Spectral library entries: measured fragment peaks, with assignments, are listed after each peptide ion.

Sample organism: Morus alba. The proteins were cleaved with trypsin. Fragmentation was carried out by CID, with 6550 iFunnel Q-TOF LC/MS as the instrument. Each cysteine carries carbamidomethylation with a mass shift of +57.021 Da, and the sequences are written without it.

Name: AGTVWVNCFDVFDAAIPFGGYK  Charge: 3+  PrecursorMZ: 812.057
668.342, 100 y6 / 120.079, 80 F immonium / 72.079, 61 V immonium / 86.095, 59 L/I immonium / 614.325, 34 b6
781.424, 33 y7 / 1038.527, 25 y10 / 537.184, 20 / 1249.564, 20 b11 / 852.462, 19 y8
129.098, 18 / 147.109, 17 / 1150.491, 17 b10 / 575.747, 16 / 625.777, 15
424.214, 15 y4 / 929.902, 14 / 805.426, 14 / 258.160, 13 / 70.065, 13 P immonium
871.364, 12 b8-NH3 / 791.844, 11 / 515.261, 11 b5 / 362.167, 11 / 1124.947, 10
596.320, 10 b6-H2O / 497.244, 10 b5-H2O / 209.090, 10 / 823.698, 10 / 311.173, 9 b4-H2O
540.253, 9 / 625.286, 9 / 84.079, 9 / 698.839, 9 / 377.174, 8
728.372, 8 b7 / 89.036, 8 / 487.263, 8 a5 / 469.269, 8 / 623.262, 8
385.226, 8 int(VWV) / 784.303, 8 / 923.505, 8 y9 / 406.099, 8 / 258.108, 7 int(DAA)
504.253, 7 / 1017.458, 7 b9-H2O / 277.130, 7 / 132.072, 7 / 731.049, 7
212.100, 7 b3-H2O / 110.071, 7 / 219.156, 7 / 1185.598, 7 y11 / 452.179, 7
927.387, 7 / 724.987, 6 / 641.244, 6 / 763.456, 6 / 670.330, 6
593.805, 6 / 922.140, 6 / 1132.375, 6 / 187.068, 6
Confidence: 99%

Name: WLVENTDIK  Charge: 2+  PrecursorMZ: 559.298
818.422, 100 y7 / 272.175, 61 a2 / 300.168, 33 b2 / 147.112, 27 y1 / 550.783, 27 precursor-NH3++
819.445, 26 / 170.057, 23 / 931.501, 22 y8 / 523.924, 21 / 159.089, 20 W immonium
118.063, 19 / 72.080, 19 V immonium / 349.000, 19 / 541.841, 17 / 260.203, 16
355.233, 16 / 380.185, 15 / 183.153, 15 / 228.157, 15 / 474.765, 14
399.232, 14 b3 / 780.391, 14 / 130.066, 12 / 549.764, 12 / 491.260, 11
473.745, 11 / 550.293, 11 precursor-H2O++ / 637.008, 11 / 541.227, 11 / 120.079, 10
422.229, 10 / 86.094, 10 L/I immonium / 476.279, 10 / 124.974, 10 / 642.308, 10
719.354, 10 y6 / 590.311, 9 y5 / 70.065, 9 / 625.286, 9 / 586.356, 9
55.054, 9 / 207.076, 9 / 273.184, 8 / 953.453, 8 / 970.493, 8
756.427, 8 / 714.615, 8 / 719.884, 8 / 144.081, 8 / 518.803, 8
526.830, 8 / 555.235, 7 / 245.072, 7 / 187.088, 7 / 354.219, 7
515.751, 7 / 528.286, 6 b4 / 567.242, 6 / 128.094, 6 / 941.490, 6
1093.566, 6 / 1079.616, 6 / 756.377, 5 / 734.895, 5
Confidence: 99%

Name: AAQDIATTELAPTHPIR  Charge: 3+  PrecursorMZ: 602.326
653.856, 100 y12++ / 554.965, 96 y15+++ / 244.092, 80 / 720.415, 73 y6 / 767.909, 68 y14++
115.085, 62 a2 / 832.440, 47 / 710.402, 44 y13++ / 800.448, 43 / 271.135, 40 b3
101.068, 36 / 110.072, 33 H immonium / 143.080, 33 b2 / 576.640, 32 / 86.096, 30 L/I immonium
361.205, 29 / 618.324, 29 / 386.165, 28 b4 / 480.485, 26 / 618.833, 26
247.141, 26 / 501.762, 25 / 1134.624, 24 y10 / 471.264, 24 / 488.265, 23
567.817, 23 y10++ / 261.147, 23 / 758.928, 23 / 549.305, 23 / 177.112, 23
318.181, 22 / 566.078, 22 / 548.958, 22 / 215.138, 20 / 570.288, 19 b6
710.346, 19 / 387.178, 19 / 791.446, 18 y7 / 500.259, 18 / 742.334, 18
831.951, 17 y15++ / 112.085, 17 R-NH3 immonium / 447.955, 17 / 200.099, 16 / 405.228, 16
536.972, 16 / 887.489, 16 / 578.638, 15 y16+++ / 84.043, 15 E-H2O immonium / 1061.541, 15
57.032, 15 / 773.325, 15 / 949.945, 15 / 499.244, 14 b5 / 669.324, 14
226.077, 14 / 414.173, 14 / 623.366, 14 y5 / 1033.542, 14 / 537.281, 14
401.192, 13 / 702.351, 13 b14-NH3++ / 256.127, 13 / 546.291, 13
Confidence: 99%